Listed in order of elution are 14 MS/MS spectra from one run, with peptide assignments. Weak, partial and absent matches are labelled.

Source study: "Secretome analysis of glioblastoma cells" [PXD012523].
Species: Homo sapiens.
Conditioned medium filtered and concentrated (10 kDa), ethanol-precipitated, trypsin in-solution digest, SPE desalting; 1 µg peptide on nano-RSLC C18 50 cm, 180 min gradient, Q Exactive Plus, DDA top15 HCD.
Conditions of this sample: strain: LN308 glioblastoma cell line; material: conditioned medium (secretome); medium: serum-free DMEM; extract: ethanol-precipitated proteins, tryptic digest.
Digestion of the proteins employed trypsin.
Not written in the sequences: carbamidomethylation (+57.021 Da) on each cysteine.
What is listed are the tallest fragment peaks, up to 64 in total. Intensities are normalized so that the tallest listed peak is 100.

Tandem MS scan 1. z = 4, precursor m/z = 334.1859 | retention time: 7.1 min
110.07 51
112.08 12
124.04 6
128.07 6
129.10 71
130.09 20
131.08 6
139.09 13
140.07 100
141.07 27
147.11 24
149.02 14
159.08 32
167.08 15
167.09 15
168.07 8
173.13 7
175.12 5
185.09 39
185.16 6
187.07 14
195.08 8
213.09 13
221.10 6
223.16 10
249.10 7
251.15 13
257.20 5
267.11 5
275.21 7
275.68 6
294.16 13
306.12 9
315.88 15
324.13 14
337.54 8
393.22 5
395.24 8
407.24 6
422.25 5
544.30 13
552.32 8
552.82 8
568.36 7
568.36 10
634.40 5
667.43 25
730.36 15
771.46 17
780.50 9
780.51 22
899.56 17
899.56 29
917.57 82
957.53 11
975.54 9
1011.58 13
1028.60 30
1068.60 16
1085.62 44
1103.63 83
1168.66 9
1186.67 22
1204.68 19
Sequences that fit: unknown

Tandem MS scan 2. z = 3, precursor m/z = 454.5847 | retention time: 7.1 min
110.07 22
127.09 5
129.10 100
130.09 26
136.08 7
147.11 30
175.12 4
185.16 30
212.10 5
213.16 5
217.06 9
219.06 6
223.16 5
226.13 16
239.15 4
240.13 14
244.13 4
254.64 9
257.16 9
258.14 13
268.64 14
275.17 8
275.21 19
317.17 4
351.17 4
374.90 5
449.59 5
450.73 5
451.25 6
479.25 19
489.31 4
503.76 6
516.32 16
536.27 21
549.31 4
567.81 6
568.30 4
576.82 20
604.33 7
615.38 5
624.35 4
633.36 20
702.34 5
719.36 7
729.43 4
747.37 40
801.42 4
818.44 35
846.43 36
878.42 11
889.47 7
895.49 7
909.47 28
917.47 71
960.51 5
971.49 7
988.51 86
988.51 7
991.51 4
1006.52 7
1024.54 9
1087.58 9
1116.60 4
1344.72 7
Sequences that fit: unassigned

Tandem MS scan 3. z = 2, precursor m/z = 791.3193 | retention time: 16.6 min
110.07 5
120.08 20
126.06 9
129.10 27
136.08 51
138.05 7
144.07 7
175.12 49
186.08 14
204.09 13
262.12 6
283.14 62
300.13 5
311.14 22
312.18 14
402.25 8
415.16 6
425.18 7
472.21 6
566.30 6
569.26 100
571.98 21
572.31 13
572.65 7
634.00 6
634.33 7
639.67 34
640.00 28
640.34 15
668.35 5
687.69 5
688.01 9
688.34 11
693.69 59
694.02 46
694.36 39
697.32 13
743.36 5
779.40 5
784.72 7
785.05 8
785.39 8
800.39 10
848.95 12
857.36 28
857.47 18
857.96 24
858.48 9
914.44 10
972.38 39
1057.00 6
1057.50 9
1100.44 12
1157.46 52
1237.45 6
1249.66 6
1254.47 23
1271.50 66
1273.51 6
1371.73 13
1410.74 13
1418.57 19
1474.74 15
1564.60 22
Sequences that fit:
1) YFNGQDCQPCHR [0.99]
Calculated monoisotopic mass: 1580.6249 Da
Precursor error: -0.5 ppm
Assignments: 175.12 is y1, 312.18 is y2, 472.21 is y3, 569.26 is y4, 697.32 is y5, 857.36 is y6, 972.38 is y7, 1100.44 is y8, 1157.46 is y9, 1271.50 is y10, 1418.57 is y11, 311.14 is b2, 425.18 is b3, 1254.47 is y10-NH3, 283.14 is a2, 262.12 is int. FN, 300.13 is int. NGQ, 415.16 is int. NGQD, 110.07 is imm. H, 120.08 is imm. F, 136.08 is imm. Y

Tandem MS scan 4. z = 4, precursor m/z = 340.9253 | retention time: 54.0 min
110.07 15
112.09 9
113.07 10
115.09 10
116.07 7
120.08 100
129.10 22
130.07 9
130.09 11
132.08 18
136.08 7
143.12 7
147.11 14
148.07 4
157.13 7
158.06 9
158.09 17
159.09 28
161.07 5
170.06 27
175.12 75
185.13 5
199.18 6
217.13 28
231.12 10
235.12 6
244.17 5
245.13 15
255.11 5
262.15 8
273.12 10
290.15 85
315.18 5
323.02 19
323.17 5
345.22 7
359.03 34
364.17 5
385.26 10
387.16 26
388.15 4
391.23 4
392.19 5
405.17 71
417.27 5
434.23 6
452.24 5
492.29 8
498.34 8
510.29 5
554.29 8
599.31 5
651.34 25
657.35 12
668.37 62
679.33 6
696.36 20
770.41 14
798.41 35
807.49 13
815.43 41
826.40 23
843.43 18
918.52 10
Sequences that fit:
1) WKHPFFLDDR [0.99]
Calculated monoisotopic mass: 1359.6724 Da
Precursor error: -0.2 ppm
Assignments: 175.12 is y1, 290.15 is y2, 405.17 is y3, 315.18 is b2, 158.09 is b2++, 452.24 is b3, 696.36 is b5, 843.43 is b6, 273.12 is y2-NH3, 387.16 is y3-H2O, 434.23 is b3-H2O, 679.33 is b5-NH3, 826.40 is b6-NH3, 668.37 is a5, 815.43 is a6, 217.13 is int. PF-CO, 235.12 is int. HP, 245.13 is int. PF, 392.19 is int. PFF, 110.07 is imm. H, 112.09 is imm. R-NH3, 120.08 is imm. F, 159.09 is imm. W

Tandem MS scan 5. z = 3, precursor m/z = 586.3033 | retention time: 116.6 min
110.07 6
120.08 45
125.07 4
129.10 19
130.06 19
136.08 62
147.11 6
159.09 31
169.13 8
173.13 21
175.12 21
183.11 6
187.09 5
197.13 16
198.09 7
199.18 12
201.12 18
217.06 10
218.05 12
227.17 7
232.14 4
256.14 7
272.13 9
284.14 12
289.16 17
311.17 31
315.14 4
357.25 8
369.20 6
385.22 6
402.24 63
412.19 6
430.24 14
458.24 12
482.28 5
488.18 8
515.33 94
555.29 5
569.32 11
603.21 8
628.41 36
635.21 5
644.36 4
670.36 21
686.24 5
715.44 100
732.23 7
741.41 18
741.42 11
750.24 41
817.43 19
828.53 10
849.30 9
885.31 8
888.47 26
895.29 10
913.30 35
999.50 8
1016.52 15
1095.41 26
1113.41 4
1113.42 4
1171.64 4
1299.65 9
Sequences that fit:
1) VAGQGGLASQGGGDSLLGGR [0.90]
Calculated monoisotopic mass: 1755.8864 Da
Precursor error: +1.0 ppm
Assignments: 175.12 is y1, 232.14 is y2, 289.16 is y3, 402.24 is y4, 515.33 is y5, 272.13 is y3-NH3, 385.22 is y4-NH3

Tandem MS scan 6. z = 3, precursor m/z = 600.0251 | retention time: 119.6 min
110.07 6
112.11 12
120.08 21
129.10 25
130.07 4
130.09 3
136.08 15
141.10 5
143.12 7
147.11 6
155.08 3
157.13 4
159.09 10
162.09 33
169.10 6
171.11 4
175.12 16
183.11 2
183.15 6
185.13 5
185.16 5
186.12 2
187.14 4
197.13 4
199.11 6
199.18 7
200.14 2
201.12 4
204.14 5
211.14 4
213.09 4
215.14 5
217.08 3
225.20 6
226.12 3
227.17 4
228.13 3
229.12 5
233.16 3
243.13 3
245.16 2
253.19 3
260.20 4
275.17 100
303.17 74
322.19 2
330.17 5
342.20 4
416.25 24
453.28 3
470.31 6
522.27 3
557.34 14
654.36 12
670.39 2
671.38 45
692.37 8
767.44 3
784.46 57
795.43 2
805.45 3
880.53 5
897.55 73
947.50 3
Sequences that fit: none found

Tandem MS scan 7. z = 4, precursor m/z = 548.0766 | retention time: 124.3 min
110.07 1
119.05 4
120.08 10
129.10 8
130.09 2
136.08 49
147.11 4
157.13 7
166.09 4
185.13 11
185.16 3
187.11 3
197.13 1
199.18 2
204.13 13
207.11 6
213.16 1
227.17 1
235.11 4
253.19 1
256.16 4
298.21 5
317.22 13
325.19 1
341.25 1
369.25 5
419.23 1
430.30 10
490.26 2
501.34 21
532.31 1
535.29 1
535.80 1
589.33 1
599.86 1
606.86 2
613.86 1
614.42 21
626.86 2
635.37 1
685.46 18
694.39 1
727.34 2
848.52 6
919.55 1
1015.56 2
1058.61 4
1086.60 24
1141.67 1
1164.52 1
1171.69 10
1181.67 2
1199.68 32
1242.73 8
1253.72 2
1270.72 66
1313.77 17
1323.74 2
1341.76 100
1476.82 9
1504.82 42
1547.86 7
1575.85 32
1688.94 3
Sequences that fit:
1) ELRRPYTVAIAAYALALLGK [0.99]
Calculated monoisotopic mass: 2188.2732 Da
Precursor error: +1.9 ppm
Assignments: 147.11 is y1, 204.13 is y2, 317.22 is y3, 430.30 is y4, 501.34 is y5, 614.42 is y6, 685.46 is y7, 848.52 is y8, 919.55 is y9, 1015.56 is b8, 1086.60 is b9, 1199.68 is b10, 1270.72 is b11, 1341.76 is b12, 1504.82 is b13, 1575.85 is b14, 1688.94 is b15, 129.10 is y1-H2O, 130.09 is y1-NH3, 187.11 is y2-NH3, 535.29 is b9-NH3++, 1181.67 is b10-H2O, 626.86 is b11-H2O++, 1323.74 is b12-H2O, 1058.61 is a9, 1171.69 is a10, 1242.73 is a11, 1313.77 is a12, 1476.82 is a13, 1547.86 is a14, 157.13 is int. AI-CO, 185.13 is int. AI, 199.18 is int. LL-CO, 207.11 is int. AY-CO, 227.17 is int. LL, 235.11 is int. AY, 256.16 is int. AIA, 298.21 is int. LAL, 369.25 is int. ALAL, 419.23 is int. IAAY, 136.08 is imm. Y

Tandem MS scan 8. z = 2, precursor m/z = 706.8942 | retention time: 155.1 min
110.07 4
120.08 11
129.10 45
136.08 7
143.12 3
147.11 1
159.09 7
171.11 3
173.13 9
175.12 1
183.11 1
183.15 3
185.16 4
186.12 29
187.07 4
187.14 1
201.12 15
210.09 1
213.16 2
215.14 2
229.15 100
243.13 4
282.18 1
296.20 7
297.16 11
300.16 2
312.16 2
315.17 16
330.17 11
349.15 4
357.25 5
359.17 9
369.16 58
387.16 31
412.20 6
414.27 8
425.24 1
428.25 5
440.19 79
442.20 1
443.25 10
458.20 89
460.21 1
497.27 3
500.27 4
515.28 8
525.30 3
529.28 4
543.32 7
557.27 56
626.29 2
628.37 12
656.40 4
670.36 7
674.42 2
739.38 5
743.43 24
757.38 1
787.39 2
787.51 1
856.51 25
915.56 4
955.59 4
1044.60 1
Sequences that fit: not identified

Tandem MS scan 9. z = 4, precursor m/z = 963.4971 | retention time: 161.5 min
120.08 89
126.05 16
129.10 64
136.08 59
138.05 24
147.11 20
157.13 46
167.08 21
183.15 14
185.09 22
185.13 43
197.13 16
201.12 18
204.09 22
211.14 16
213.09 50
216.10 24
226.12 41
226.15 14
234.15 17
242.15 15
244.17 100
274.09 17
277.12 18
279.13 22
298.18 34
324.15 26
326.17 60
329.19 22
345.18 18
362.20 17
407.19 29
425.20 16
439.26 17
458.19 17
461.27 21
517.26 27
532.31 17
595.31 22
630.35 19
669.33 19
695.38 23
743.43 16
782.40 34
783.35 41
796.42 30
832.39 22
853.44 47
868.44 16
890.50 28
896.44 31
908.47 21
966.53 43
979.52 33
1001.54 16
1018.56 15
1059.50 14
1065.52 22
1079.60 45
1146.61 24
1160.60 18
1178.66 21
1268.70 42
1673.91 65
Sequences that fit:
1) AIVDTNGITVFGTRILDEEVFEGDIQQFLITGDPK [0.90]
Calculated monoisotopic mass: 3849.9677 Da
Precursor error: -2.2 ppm
Assignments: 147.11 is y1, 244.17 is y2, 517.26 is y5, 630.35 is y6, 743.43 is y7, 890.50 is y8, 1018.56 is y9, 1146.61 is y10, 185.13 is b2, 129.10 is y1-H2O, 226.15 is y2-H2O, 1001.54 is y9-NH3, 868.44 is b9-NH3, 966.53 is b10-H2O, 157.13 is a2, 461.27 is int. ITVF, 120.08 is imm. F

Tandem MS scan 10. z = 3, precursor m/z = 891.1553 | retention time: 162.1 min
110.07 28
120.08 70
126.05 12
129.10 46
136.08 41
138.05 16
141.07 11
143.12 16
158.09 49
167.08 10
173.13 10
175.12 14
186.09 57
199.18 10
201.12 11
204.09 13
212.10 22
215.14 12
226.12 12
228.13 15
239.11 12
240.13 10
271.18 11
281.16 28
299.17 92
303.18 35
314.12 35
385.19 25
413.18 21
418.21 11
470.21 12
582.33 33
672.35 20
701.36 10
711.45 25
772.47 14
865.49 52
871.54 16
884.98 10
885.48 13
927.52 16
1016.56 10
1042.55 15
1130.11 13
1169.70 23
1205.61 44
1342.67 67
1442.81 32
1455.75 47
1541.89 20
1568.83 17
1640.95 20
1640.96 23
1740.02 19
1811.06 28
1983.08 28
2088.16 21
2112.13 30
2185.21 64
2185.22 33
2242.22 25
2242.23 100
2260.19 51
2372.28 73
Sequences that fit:
1) CVAVGPGGYAVVVCIGQIVLLKDQR [0.99]
Calculated monoisotopic mass: 2670.4349 Da
Precursor error: +3.4 ppm
Assignments: 175.12 is y1, 303.18 is y2, 418.21 is y3, 772.47 is y6, 871.54 is y7, 1169.70 is y10, 1442.81 is y12, 1541.89 is y13, 1640.95 is y14, 1740.02 is y15, 1811.06 is y16, 2088.16 is y19, 2185.21 is y20, 2242.23 is y21, 158.09 is y1-NH3, 885.48 is parent-NH3+++, 212.10 is int. GPG, 228.13 is int. AVG, 136.08 is imm. Y
Likely also present: NAILFETISLIIHYDSEPNLLVR [z=3] - 186.09 is b2, 299.17 is b3, 711.45 is y6, 927.52 is y8, 1042.55 is y9, 1205.61 is y10, 1342.67 is y11, 1455.75 is y12, 1568.83 is y13, 1983.08 is y17, 2112.13 is y18, 2372.28 is y20

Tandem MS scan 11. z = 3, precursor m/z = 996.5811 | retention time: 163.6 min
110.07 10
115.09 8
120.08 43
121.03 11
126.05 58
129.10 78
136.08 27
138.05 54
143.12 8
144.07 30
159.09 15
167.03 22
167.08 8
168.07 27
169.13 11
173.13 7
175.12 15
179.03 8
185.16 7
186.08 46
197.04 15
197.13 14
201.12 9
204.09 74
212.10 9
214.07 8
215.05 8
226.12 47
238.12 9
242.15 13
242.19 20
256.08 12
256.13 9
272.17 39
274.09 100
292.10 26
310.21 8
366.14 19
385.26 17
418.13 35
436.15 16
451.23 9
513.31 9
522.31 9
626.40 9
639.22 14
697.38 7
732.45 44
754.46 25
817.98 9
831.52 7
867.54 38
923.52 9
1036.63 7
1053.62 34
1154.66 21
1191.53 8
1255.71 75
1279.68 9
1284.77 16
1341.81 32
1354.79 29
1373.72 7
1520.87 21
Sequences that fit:
1) LKPEIKDVIEQLNLVTTWLQLQIPR [0.99]
Calculated monoisotopic mass: 2986.7219 Da
Precursor error: -0.2 ppm
Assignments: 175.12 is y1, 272.17 is y2, 385.26 is y3, 513.31 is y4, 626.40 is y5, 754.46 is y6, 867.54 is y7, 1053.62 is y8, 1154.66 is y9, 1255.71 is y10, 1354.79 is y11, 242.19 is b2, 1520.87 is b13, 159.09 is imm. W

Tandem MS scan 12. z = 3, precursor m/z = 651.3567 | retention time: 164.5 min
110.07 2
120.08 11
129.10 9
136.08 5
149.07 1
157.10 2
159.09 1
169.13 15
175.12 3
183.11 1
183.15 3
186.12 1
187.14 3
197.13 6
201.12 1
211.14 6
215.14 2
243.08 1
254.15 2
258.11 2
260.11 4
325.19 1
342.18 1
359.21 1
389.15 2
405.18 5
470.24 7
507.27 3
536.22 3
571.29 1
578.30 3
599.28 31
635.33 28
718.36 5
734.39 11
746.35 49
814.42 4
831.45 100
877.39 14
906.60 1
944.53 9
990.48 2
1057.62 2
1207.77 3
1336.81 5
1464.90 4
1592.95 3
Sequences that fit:
1) KTRHVNILLFMGYMTK [0.60]
2) anything else [0.40]
Assignments: 599.28 is y5, 877.39 is y7, 990.48 is y8, 129.10 is y1-H2O, 110.07 is imm. H, 120.08 is imm. F, 136.08 is imm. Y

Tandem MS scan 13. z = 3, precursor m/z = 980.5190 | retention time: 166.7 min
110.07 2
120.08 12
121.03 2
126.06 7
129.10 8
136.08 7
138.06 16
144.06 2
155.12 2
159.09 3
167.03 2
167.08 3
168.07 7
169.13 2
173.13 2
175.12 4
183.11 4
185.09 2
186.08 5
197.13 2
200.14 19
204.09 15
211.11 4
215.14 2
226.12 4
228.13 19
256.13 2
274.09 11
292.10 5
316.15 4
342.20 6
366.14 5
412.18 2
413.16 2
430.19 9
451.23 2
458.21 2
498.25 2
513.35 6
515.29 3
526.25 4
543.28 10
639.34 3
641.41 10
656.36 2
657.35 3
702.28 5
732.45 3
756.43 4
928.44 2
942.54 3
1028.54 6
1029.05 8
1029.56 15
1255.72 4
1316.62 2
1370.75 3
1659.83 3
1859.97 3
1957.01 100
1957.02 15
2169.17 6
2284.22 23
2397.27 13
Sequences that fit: no confident match

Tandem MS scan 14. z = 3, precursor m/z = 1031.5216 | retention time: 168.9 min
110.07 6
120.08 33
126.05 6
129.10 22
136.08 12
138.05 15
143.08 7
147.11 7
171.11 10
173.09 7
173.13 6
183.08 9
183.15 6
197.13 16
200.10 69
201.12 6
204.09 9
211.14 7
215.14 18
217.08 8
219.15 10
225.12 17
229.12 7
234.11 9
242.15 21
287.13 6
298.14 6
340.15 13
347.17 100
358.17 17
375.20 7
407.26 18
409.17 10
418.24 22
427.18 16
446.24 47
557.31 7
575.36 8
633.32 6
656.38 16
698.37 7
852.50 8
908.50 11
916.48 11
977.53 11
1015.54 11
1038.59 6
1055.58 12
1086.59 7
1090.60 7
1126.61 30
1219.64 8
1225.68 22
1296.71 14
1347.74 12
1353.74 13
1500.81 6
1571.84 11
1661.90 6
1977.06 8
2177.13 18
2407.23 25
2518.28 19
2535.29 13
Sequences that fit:
1) ELDSLQTEAESLDNTVKELAEQLEFIK [0.90]
Calculated monoisotopic mass: 3091.5449 Da
Precursor error: -0.6 ppm
Assignments: 147.11 is y1, 407.26 is y3, 977.53 is y8, 1090.60 is y9, 1219.64 is y10, 1347.74 is y11, 1661.90 is y14, 1977.06 is y17, 2177.13 is y19, 2407.23 is y21, 2535.29 is y22, 129.10 is y1-H2O, 2518.28 is y22-NH3, 225.12 is b2-H2O, 340.15 is b3-H2O, 427.18 is b4-H2O, 215.14 is a2, 120.08 is imm. F